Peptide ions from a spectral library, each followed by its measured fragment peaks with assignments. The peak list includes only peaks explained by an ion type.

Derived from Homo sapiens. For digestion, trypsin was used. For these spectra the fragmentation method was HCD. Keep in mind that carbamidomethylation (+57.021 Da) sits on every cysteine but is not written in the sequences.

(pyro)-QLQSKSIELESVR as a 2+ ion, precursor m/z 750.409
158.093;17(y1-NH3) 175.119;140(y1) 197.129;39(a2) 216.134;247(int. SK) 225.124;74(b2) 274.188;34(y2) 344.195;41(y3-NH3) 353.183;268(b3) 361.219;250(y3) 422.204;69(b4-H2O)
440.214;173(b4) 490.264;161(y4) 568.311;75(b5) 603.347;254(y5) 637.338;39(b6-H2O) 655.348;86(b6) 732.393;271(y6) 741.406;80(precursor-H2O^2+) 768.427;24(b7) 845.473;280(y7)
897.475;35(b8) 914.488;25(y8-H2O) 932.505;999(y8) 1060.606;69(y9) 1147.647;82(y10)
Match confidence: high, 99%

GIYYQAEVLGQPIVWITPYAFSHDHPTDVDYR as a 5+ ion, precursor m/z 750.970
120.081;57(imm. F) 136.075;779(imm. Y) 143.118;261(a2) 159.091;143(imm. W) 171.112;156(b2) 175.118;67(y1) 183.149;452(int. PI-CO) 185.165;69(int. VL-CO) 186.087;138(int. GQ) 197.128;84(int. IT-H2O)
201.087;114(int. AE) 211.144;390(int. PI) 213.160;71(int. VL) 215.139;128(int. IT) 258.160;76(int. VW-CO) 272.175;116(int. WI-CO) 286.154;211(int. VW) 292.130;76(int. YQ) 299.171;124(int. LGQ) 300.169;73(int. WI)
310.211;296(int. PIV) 332.160;102(int. PYA) 334.175;217(b3) 338.181;999(y2) 399.238;104(int. IVW) 401.219;66(int. WIT) 455.191;82(int. YYQ) 469.241;62(a4) 497.237;53(b4) 500.287;69(int. VWIT)
552.279;119(y4) 607.268;185(y15^3+) 609.375;115(int. PIVWI) 625.297;55(b5) 640.955;70(y16^3+) 641.290;92(y16^3+ M+1) 667.300;49(y5) 671.290;75(y11^2+) 696.327;75(b6) 710.423;92(int. PIVWIT)
744.828;81(y12^2+) 768.347;80(y6) 780.343;174(y13^2+) 825.374;148(b7) 843.744;135(y21^3+) 844.076;245(y21^3+ M+1) 861.880;102(y14^2+) 865.400;213(y7) 901.394;57(y15-H2O^2+) 910.403;853(y15^2+)
924.442;264(b8) 960.926;595(y16^2+) 1002.462;206(y8) 1017.469;361(y17^2+) 1037.530;69(b9) 1110.509;408(y18^2+) 1117.491;53(y9) 1160.041;235(y19^2+) 1222.594;55(b11)
Match confidence: high, 99%

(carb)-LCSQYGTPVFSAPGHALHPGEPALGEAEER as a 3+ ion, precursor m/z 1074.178
129.102;93(a1) 133.043;185(imm. C(cam)) 157.097;93(b1) 175.119;269(y1) 226.119;75(int. APG) 284.124;134(int. PGE) 289.134;50(a2) 304.161;186(y2) 313.150;190(int. SAPG) 317.127;511(b2)
344.198;54(int. PVF) 358.118;146(int. CSQ-H2O) 363.178;79(int. APGH) 376.128;314(int. CSQ) 386.149;72(b3-H2O) 404.159;123(b3) 405.210;63(int. VFSA) 431.227;112(int. PVFS) 476.262;99(int. PGHAL) 504.241;99(y4)
514.211;78(b4-H2O) 532.218;148(b4) 539.194;49(int. CSQY) 613.319;219(int. PGHALH) 690.300;97(y6) 695.282;136(b5) 933.956;295(y18^2+) 969.476;90(y19^2+) 971.478;369(y9) 1012.990;91(y20^2+)
1086.530;78(y21^2+) 1157.547;63(y11) 1184.585;295(y23^2+) 1185.087;467(y23^2+ M+1) 1254.594;999(y12) 1263.616;145(y25^2+) 1345.148;79(y26^2+) 1391.652;201(y13) 1504.730;134(y14) 1575.782;85(y15)
1866.921;79(y18)
Match confidence: high, 99%